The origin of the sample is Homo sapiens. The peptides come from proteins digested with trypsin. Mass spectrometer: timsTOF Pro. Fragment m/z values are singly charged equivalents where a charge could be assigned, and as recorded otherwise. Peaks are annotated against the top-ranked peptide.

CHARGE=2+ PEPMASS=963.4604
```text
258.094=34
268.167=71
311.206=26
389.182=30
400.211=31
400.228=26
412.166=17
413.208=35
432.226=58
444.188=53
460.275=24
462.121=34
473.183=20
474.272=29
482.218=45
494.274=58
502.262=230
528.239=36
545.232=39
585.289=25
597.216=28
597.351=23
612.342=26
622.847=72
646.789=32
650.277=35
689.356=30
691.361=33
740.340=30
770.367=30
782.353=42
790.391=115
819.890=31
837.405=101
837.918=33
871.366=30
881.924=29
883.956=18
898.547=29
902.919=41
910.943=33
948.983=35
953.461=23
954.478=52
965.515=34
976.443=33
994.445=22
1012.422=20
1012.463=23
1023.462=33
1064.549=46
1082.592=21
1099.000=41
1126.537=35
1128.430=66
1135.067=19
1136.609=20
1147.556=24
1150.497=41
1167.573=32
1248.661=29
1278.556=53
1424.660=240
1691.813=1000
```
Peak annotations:
* 389.182 = b4
* 413.208 = y3
* 474.272 = a5
* 502.262 = b5
* 689.356 = y5
* 837.405 = y14-H2O^2
* 881.924 = y15^2
* 953.461 = y7
* 1167.573 = y9
* 1424.660 = y11
* 1691.813 = y14
Rank 1: YAPGLPC[+57.0215]DVYTYLHEK
Confidence: confident
Also possible: none
PTMs: carbamidomethylation on C7 | From protein: Leucine-rich repeat-containing protein 17 (LRRC17, Q8N6Y2) | Location: 48-63 | Organism: Homo sapiens | Order not fixed by the main ion series: P3-G4, P6-C7, D8-V9, Y10-T11, Y12-L13, H14-K16